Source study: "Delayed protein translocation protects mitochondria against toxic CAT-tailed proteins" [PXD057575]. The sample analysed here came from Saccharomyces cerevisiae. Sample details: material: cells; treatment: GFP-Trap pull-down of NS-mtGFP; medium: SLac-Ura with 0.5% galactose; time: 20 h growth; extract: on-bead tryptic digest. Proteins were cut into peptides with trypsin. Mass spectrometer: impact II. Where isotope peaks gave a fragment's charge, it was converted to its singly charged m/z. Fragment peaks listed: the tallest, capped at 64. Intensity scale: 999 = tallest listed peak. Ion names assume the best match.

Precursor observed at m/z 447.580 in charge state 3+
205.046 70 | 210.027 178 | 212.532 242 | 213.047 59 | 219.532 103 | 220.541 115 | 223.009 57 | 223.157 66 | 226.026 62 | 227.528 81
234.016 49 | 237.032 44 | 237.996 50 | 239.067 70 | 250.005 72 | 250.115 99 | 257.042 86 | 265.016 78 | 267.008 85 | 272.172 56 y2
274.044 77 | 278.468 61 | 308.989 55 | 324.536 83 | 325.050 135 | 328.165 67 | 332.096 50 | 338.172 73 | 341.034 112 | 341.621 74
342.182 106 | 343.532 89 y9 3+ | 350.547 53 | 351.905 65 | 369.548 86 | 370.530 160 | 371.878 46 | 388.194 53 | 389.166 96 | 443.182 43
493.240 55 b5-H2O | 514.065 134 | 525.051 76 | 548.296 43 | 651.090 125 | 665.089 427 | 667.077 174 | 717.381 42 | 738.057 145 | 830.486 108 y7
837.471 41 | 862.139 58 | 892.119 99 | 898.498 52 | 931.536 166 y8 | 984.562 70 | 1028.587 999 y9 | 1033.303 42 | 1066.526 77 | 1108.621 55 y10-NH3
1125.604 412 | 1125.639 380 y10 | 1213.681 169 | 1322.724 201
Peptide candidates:
1) QSPPTLSTTRPR	90%
Mods: none
Chemical formula: C56H97N19O19
Intensity explained: 26%
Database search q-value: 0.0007
Protein match: Protein IFH1 (IFH1, P39520)
Position in protein: 40-51
Measured neutral mass: 1339.718 Da